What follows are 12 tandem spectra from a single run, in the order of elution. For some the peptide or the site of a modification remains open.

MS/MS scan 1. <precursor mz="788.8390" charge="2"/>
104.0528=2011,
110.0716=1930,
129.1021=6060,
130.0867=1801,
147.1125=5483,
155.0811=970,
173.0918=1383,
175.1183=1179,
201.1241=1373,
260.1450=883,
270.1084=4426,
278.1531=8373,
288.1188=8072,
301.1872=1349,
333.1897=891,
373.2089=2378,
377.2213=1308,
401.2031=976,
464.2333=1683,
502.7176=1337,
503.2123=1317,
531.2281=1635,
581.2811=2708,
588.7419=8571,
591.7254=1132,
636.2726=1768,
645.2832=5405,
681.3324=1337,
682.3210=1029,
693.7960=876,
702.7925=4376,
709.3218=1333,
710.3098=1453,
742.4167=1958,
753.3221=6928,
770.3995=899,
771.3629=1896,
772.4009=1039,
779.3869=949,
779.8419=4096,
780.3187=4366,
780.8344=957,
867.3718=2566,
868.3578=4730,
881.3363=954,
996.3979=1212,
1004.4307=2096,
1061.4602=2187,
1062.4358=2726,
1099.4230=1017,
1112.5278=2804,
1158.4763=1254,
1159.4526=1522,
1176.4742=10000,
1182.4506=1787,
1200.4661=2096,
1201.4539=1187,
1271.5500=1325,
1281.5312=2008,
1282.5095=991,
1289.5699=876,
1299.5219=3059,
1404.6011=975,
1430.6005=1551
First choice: ATDIN[Deamidated]GHNGDCTVMK, 0.95
Molecular formula: C62H101N19O25S2
Matched peaks: 104.0528 M immonium | 110.0716 H immonium | 129.1021 y1-H2O | 130.0867 y1-NH3 | 147.1125 y1 | 155.0811 b2-H2O | 173.0918 b2 | 201.1241 int(TV) | 260.1450 y2-H2O | 270.1084 b3-H2O | 278.1531 y2 | 288.1188 b3 | 373.2089 a4 | 377.2213 y3 | 401.2031 b4 | 502.7176 y9^2 | 531.2281 y10^2 | 581.2811 y5 | 588.7419 y11^2 | 591.7254 b12-H2O^2 | 636.2726 y12-H2O^2 | 645.2832 y12^2 | 693.7960 y13-H2O^2 | 702.7925 y13^2 | 710.3098 b7 | 753.3221 y7 | 779.8419 prec-H2O^2 | 780.3187 prec-NH3^2 | 867.3718 y8 | 996.3979 b10 | 1004.4307 y9 | 1061.4602 y10 | 1099.4230 b11 | 1158.4763 y11-H2O | 1159.4526 y11-NH3 | 1176.4742 y11 | 1182.4506 b12-H2O | 1200.4661 b12 | 1271.5500 y12-H2O | 1281.5312 b13-H2O | 1282.5095 b13-NH3 | 1289.5699 y12 | 1299.5219 b13 | 1404.6011 y13

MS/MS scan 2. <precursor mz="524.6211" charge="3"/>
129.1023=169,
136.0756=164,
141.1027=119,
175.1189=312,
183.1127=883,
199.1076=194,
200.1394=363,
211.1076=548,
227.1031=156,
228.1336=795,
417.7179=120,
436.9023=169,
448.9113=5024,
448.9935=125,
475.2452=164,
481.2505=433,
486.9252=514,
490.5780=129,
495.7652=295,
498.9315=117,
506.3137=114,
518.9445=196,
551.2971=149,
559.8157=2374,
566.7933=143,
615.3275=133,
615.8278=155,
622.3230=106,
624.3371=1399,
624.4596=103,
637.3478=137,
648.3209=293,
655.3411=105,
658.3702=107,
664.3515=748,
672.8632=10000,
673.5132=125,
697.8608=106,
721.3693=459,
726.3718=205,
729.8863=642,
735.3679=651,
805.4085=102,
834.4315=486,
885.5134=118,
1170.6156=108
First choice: LNPEKRPGC[Propionamide]FLAR, 0.70
Matched peaks: 175.1189 y1 | 199.1076 int(PE-CO) | 200.1394 a2 | 211.1076 b2-NH3 | 227.1031 int(PE) | 228.1336 b2 | 417.7179 y7^2 | 448.9113 y11^3 | 486.9252 y12^3 | 495.7652 y8^2 | 506.3137 y4 | 518.9445 prec-NH3^3 | 551.2971 y9-NH3^2 | 559.8157 y9^2 | 615.3275 y10-H2O^2 | 615.8278 y10-NH3^2 | 624.3371 y10^2 | 655.3411 b11-NH3^2 | 664.3515 y11-NH3^2 | 672.8632 y11^2 | 721.3693 y12-NH3^2 | 729.8863 y12^2 | 834.4315 y7

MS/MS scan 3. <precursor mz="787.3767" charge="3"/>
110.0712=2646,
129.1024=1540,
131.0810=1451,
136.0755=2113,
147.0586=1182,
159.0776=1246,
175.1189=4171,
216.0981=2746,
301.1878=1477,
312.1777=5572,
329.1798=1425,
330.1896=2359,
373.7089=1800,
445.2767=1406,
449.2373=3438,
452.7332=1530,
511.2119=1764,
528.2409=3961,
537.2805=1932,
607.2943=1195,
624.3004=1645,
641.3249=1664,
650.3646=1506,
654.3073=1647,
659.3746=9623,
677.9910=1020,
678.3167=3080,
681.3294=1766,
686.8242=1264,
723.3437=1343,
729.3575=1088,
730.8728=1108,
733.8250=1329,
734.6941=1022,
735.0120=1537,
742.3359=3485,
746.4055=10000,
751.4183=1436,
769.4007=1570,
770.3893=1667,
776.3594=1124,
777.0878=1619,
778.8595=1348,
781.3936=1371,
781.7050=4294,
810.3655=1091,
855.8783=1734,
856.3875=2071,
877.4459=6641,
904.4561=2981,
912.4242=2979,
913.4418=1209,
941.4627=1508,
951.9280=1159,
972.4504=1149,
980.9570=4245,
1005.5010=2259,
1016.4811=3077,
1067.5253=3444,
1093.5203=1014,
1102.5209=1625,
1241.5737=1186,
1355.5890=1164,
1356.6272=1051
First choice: SAGLAHLTH[Oxidation]YC[Propionamide]NQMSPLHHR, 0.75
Matched peaks: 110.0712 H immonium | 131.0810 a2 | 136.0755 Y immonium | 159.0776 b2 | 175.1189 y1 | 216.0981 b3 | 301.1878 a4 | 312.1777 y2 | 329.1798 b4 | 330.1896 y5^2 | 373.7089 y6^2 | 449.2373 y3 | 452.7332 b9^2 | 537.2805 b6 | 650.3646 b7 | 659.3746 y5 | 678.3167 b12^2 | 733.8250 b13-NH3^2 | 742.3359 b13^2 | 746.4055 y6 | 751.4183 b8 | 781.7050 prec-NH3^3 | 855.8783 y13^2 | 856.3875 y13^2 isotope | 877.4459 y7 | 904.4561 b9 | 912.4242 y14^2 | 972.4504 y15-NH3^2 | 980.9570 y15^2 | 1005.5010 y8 | 1016.4811 y16^2 | 1067.5253 b10 | 1093.5203 b19^2 | 1102.5209 y9-NH3 | 1241.5737 b11 | 1355.5890 b12

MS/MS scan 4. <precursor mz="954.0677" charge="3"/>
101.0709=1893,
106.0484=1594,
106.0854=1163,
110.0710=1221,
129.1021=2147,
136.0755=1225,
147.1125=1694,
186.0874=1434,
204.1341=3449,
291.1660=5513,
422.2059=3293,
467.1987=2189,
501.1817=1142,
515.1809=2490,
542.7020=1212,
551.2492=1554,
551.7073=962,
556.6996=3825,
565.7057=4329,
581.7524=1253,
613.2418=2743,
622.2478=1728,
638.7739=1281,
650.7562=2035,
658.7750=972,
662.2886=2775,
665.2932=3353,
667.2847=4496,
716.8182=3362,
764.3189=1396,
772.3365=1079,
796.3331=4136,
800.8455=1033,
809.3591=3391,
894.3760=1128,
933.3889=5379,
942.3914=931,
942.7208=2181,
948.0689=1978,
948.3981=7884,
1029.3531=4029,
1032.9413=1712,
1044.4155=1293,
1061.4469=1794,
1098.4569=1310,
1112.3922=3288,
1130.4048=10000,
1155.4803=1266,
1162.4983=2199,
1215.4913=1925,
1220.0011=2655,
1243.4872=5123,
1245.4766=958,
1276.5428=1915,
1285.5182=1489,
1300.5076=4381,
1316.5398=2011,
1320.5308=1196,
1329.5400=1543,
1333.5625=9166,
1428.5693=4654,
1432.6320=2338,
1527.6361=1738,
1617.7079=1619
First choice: RFNEDCYCTIGQVGNT[Dehydrated]QH[Oxidation]MNEMSGK, 0.35
Matched peaks: 101.0709 Q immonium | 110.0710 H immonium | 129.1021 y1-H2O | 136.0755 Y immonium | 147.1125 y1 | 204.1341 y2 | 291.1660 y3 | 422.2059 y4 | 551.2492 y5 | 662.2886 b5 | 665.2932 y6 | 796.3331 y7 | 948.0689 prec-H2O^3 | 948.3981 prec-NH3^3 | 1032.9413 b18^2 | 1098.4569 b19^2 | 1155.4803 b20^2 | 1220.0011 b21^2 | 1285.5182 b22^2 | 1320.5308 b23-NH3^2

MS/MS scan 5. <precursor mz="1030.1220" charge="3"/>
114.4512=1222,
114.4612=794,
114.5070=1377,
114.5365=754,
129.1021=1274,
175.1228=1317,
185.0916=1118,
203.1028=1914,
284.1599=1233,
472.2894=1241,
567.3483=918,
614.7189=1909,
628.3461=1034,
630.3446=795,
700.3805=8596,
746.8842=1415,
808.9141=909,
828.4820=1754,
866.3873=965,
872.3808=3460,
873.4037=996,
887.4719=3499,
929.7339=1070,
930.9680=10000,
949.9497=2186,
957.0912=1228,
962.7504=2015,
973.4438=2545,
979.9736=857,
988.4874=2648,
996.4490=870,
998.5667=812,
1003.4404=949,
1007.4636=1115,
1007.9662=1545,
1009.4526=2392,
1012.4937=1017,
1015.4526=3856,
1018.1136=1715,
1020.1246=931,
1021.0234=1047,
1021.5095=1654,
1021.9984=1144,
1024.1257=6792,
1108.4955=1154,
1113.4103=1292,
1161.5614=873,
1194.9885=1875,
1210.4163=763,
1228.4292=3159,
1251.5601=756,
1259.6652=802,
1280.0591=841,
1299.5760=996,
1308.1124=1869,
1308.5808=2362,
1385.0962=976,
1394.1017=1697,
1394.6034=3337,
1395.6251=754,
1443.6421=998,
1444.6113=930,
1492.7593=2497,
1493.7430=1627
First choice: TTVGDGGGEVSDDPFGGGGESSSGLKPMPSIR and a calcium ion in place of two protons (+37.947 Da), position not fixed by the fragments, 0.40
Matched peaks: 185.0916 b2-H2O | 203.1028 b2 | 284.1599 b3-H2O | 472.2894 y4 | 630.3446 y12^2 | 700.3805 y6 | 808.9141 y17^2 | 828.4820 y7 | 873.4037 b10 | 929.7339 y29^3 | 930.9680 y19^2 | 979.9736 y20-NH3^2 | 988.4874 y20^2 | 998.5667 y9 | 1024.1257 prec-H2O^3 | 1108.4955 y22^2 | 1113.4103 b12 | 1194.9885 b26^2 | 1210.4163 b13-H2O | 1228.4292 b13 | 1259.6652 y12 | 1299.5760 y27-NH3^2 | 1385.0962 y29-H2O^2 | 1394.1017 y29^2 | 1394.6034 y29^2 isotope | 1443.6421 y30^2

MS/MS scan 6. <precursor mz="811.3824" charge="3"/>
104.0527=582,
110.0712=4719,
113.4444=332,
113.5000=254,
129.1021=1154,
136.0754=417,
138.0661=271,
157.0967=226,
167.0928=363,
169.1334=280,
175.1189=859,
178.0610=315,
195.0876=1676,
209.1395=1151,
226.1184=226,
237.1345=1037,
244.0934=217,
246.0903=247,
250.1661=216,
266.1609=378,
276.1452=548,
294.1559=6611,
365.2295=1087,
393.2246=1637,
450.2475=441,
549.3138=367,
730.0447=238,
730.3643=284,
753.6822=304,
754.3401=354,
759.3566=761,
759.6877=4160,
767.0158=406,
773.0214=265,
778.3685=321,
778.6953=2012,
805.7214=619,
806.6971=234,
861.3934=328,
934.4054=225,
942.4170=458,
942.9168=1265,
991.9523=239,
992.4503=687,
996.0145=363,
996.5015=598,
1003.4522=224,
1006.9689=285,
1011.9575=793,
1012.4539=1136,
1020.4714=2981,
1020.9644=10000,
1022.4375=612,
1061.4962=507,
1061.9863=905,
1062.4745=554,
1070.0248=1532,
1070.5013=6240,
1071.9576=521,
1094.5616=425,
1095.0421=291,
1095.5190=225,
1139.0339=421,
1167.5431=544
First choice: VGHVGVYCD[Dehydrated]GPMLM[Oxidation]NENKLVCR, 0.20; alternatively VGHVGVYCD[Dehydrated]GPM[Oxidation]LMNENKLVCR, 0.10; alternatively VGHVGVYCDGPM[Oxidation]LMNE[Dehydrated]NKLVCR, 0.10
Matched peaks (best match): 104.0527 M immonium | 110.0712 H immonium | 129.1021 a2 | 136.0754 Y immonium | 157.0967 b2 | 175.1189 y1 | 266.1609 a3 | 276.1452 b3-H2O | 294.1559 b3 | 365.2295 a4 | 393.2246 b4 | 450.2475 b5 | 549.3138 b6 | 759.3566 y20^3 | 942.4170 y16^2 | 991.9523 y17^2 | 1011.9575 y18-NH3^2 | 1012.4539 y18-NH3^2 isotope | 1020.4714 y18^2

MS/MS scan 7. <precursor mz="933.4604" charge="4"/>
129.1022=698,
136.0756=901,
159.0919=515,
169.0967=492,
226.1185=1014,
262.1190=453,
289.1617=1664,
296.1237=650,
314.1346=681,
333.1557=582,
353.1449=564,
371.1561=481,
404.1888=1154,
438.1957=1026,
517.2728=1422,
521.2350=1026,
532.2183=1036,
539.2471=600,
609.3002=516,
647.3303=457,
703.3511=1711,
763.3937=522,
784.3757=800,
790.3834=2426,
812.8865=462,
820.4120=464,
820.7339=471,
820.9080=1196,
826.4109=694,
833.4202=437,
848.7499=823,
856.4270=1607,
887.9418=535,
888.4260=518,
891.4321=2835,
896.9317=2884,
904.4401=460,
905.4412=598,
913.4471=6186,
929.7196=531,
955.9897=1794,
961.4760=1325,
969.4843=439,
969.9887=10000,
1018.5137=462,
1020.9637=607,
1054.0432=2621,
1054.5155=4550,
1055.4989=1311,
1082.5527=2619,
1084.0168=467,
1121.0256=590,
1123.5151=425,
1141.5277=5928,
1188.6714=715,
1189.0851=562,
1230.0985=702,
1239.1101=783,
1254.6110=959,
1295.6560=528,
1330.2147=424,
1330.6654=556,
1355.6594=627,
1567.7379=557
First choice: C[Propionamide]KNDKRPEILGAEDANLPAGPDTISYTSWLDNR, 0.60
Matched peaks: 136.0756 Y immonium | 159.0919 W immonium | 169.0967 int(PA) | 226.1185 int(PAG) | 289.1617 y2 | 296.1237 int(PDT-H2O) | 314.1346 int(PDT) | 371.1561 int(GPDT) | 404.1888 y3 | 438.1957 int(PAGPD) | 517.2728 y4 | 532.2183 b4 | 539.2471 int(PAGPDT) | 609.3002 b16^3 | 703.3511 y5 | 763.3937 b13^2 | 784.3757 y13^2 | 790.3834 y6 | 812.8865 y14^2 | 820.9080 b14^2 | 826.4109 b23^3 | 856.4270 b15^2 | 891.4321 y7 | 896.9317 y16^2 | 904.4401 b16-H2O^2 | 913.4471 b16^2 | 961.4760 b17-NH3^2 | 969.9887 b17^2 | 1018.5137 b18^2 | 1054.0432 b19^2 | 1082.5527 b20^2 | 1123.5151 y9-H2O | 1141.5277 y9 | 1230.0985 b23-H2O^2 | 1239.1101 b23^2 | 1254.6110 y10 | 1295.6560 b24^2 | 1330.6654 b25-NH3^2 | 1355.6594 y11 | 1567.7379 y13

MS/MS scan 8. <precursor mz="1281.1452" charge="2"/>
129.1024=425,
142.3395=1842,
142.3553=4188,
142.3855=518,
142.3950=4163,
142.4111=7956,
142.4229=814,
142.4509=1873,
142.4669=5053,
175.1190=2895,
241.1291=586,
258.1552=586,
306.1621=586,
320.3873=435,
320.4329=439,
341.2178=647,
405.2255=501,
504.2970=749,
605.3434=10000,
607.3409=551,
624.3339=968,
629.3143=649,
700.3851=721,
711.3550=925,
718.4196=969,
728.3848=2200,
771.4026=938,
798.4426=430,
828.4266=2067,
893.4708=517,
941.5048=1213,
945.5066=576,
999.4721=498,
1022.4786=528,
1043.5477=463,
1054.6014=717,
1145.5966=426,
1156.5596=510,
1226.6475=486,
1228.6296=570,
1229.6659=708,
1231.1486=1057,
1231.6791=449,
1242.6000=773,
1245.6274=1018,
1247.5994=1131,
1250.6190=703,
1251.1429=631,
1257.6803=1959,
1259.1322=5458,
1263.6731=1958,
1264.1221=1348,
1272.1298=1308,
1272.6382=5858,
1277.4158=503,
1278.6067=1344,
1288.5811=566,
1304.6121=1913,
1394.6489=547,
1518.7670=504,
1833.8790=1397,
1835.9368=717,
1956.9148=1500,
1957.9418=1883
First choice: TRGWQVPAFTLPANC[Propionamide]QDTVVMR, 0.70
Matched peaks: 175.1190 y1 | 241.1291 b2-NH3 | 258.1552 b2 | 306.1621 y2 | 405.2255 y3 | 504.2970 y4 | 605.3434 y5 | 629.3143 b5 | 700.3851 a6 | 711.3550 b6-NH3 | 728.3848 b6 | 1022.4786 y8 | 1043.5477 b9 | 1257.6803 b11 | 1272.1298 prec-H2O^2 | 1272.6382 prec-NH3^2 | 1304.6121 y11 | 1518.7670 y13 | 1833.8790 y16 | 1956.9148 b17

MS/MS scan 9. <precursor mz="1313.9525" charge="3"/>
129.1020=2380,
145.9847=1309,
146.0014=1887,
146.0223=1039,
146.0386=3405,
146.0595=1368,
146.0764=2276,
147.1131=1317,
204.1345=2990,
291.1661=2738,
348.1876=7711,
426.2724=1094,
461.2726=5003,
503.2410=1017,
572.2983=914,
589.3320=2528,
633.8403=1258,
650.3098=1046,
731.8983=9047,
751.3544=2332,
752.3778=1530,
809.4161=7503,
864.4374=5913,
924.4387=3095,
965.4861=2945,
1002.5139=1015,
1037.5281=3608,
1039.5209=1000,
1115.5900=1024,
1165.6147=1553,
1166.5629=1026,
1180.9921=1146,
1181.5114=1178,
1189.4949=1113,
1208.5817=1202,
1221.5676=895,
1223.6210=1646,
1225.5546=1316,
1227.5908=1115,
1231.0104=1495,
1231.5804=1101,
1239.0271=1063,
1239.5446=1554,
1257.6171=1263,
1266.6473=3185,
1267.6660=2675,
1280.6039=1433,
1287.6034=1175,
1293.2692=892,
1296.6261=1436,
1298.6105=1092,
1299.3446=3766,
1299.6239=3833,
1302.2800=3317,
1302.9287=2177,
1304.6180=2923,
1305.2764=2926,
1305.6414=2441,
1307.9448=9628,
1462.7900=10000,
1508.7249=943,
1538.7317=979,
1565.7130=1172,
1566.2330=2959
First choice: TM[Oxidation]N[Ammonia-loss]RFTITCADECFLTGTAAECVPVTKLDGYQLGSGK, 0.25
Matched peaks: 129.1020 y1-H2O | 147.1131 y1 | 204.1345 y2 | 291.1661 y3 | 348.1876 y4 | 426.2724 int(PVTK) | 461.2726 y5 | 572.2983 y6-NH3 | 589.3320 y6 | 633.8403 y12^2 | 731.8983 y14^2 | 809.4161 y8 | 924.4387 y9 | 1037.5281 y10 | 1165.6147 y11 | 1180.9921 b22-H2O^2 | 1231.0104 b23-NH3^2 | 1307.9448 prec-H2O^3 | 1462.7900 y14 | 1566.2330 b29^2

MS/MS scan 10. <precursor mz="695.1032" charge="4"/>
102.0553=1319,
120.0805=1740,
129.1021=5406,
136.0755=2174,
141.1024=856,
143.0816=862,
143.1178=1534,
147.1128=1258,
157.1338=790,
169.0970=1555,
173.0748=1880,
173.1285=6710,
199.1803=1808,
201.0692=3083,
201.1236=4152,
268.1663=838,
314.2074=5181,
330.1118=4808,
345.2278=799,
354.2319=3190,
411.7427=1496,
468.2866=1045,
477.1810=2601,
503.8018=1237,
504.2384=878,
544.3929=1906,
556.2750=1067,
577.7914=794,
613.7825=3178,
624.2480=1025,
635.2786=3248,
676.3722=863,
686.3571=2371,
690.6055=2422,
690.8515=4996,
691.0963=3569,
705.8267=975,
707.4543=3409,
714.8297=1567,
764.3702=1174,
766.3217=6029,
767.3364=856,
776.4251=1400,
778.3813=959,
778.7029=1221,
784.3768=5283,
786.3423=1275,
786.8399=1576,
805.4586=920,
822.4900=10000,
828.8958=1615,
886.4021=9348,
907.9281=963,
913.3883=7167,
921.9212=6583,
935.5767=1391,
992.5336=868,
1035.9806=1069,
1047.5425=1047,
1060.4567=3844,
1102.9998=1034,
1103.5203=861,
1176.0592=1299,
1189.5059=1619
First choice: SIIIPSVSFEDTTVEDAIDYLRKK with a calcium ion in place of two protons (+37.947 Da) (unlocalised), 0.40
Matched peaks: 102.0553 E immonium | 120.0805 F immonium | 129.1021 y1-H2O | 136.0755 Y immonium | 147.1128 y1 | 173.1285 a2 | 201.1236 b2 | 314.2074 b3 | 354.2319 y5^2 | 411.7427 y6^2 | 468.2866 y7^2 | 503.8018 y8^2 | 544.3929 y4 | 690.6055 prec-H2O^4 | 690.8515 prec-NH3^4 | 691.0963 prec-NH3^4 isotope | 707.4543 y5 | 776.4251 y13^2 | 784.3768 y20^3 | 805.4586 y6-NH3 | 822.4900 y6 | 935.5767 y7 | 1176.0592 y20^2

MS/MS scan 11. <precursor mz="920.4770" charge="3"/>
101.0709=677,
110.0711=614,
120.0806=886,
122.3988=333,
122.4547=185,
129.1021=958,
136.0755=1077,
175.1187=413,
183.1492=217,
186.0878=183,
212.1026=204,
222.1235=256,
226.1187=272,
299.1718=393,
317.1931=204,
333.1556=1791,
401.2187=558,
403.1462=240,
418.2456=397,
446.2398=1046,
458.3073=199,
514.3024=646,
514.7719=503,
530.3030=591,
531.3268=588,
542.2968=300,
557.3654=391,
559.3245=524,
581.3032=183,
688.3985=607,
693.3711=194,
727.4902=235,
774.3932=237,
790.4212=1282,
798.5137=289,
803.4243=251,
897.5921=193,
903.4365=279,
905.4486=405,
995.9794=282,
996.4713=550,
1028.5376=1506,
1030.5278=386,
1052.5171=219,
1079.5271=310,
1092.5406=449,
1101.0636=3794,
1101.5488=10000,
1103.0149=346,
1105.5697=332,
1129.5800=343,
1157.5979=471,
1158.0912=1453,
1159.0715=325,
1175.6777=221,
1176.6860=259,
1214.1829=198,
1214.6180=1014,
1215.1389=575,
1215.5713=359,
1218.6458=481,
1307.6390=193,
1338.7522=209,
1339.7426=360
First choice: FGQLLPIWEEAPNLTPQDTEVLAR with a sodium ion in place of a proton (+21.982 Da) (unlocalised), 0.40
Matched peaks: 101.0709 Q immonium | 120.0806 F immonium | 175.1187 y1 | 299.1718 int(GQL) | 333.1556 b3 | 418.2456 a4 | 446.2398 b4 | 458.3073 y4 | 514.7719 y9^2 | 531.3268 a5 | 542.2968 b5-NH3 | 559.3245 b5 | 688.3985 y6 | 803.4243 y7 | 995.9794 y17^2 | 1028.5376 y9 | 1052.5171 y18^2 | 1092.5406 y19-NH3^2 | 1129.5800 y10 | 1157.5979 y20^2

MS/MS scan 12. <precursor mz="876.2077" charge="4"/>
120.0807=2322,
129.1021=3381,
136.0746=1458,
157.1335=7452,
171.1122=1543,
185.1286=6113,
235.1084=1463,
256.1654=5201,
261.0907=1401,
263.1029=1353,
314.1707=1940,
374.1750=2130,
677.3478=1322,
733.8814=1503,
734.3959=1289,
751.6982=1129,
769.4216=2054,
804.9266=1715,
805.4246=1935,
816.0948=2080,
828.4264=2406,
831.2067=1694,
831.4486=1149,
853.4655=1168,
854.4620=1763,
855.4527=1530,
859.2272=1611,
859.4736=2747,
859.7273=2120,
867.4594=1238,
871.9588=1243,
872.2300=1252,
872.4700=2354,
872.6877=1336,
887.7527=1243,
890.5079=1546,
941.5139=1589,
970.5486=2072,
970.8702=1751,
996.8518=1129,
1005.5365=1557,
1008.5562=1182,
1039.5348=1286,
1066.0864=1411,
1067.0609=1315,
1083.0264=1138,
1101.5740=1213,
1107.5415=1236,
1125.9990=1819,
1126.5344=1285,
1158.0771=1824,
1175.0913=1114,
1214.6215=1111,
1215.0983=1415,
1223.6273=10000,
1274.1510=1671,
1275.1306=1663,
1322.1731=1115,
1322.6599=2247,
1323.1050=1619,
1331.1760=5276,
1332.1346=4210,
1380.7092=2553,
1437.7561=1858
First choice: ALAIEMLVNTPAIANCIREGKT[Dehydrated]FM[Oxidation]IPGCIQTGK, 0.10; alternatively ALAIEMLVNTPAIANCIREGKTFM[Oxidation]IPGCIQT[Dehydrated]GK, 0.10; alternatively ALAIEMLVNTPAIANCIRE[Dehydrated]GKTFM[Oxidation]IPGCIQTGK, 0.05
Matched peaks (best match): 120.0807 F immonium | 129.1021 y1-H2O | 157.1335 a2 | 185.1286 b2 | 256.1654 b3 | 261.0907 int(EM) | 314.1707 int(AIE) | 374.1750 int(IEM) | 816.0948 y23^3 | 871.9588 prec-NH3^4 | 1039.5348 b10-NH3 | 1083.0264 y20^2 | 1175.0913 y22^2 | 1214.6215 y23-H2O^2 | 1215.0983 y23-NH3^2 | 1223.6273 y23^2 | 1274.1510 y24^2 | 1322.1731 y25-H2O^2 | 1322.6599 y25-NH3^2 | 1331.1760 y25^2 | 1380.7092 y26^2

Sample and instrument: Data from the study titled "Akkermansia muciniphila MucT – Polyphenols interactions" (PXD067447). Organism: Akkermansia muciniphila ATCC BAA-835. The sample: strain: MucT (ATCC BAA-835); material: cells; medium: basal medium; treatment: vehicle control; time: 21 h. Protease: trypsin. The fragmentation method was HCD, and the measurements were made on Orbitrap Exploris 480.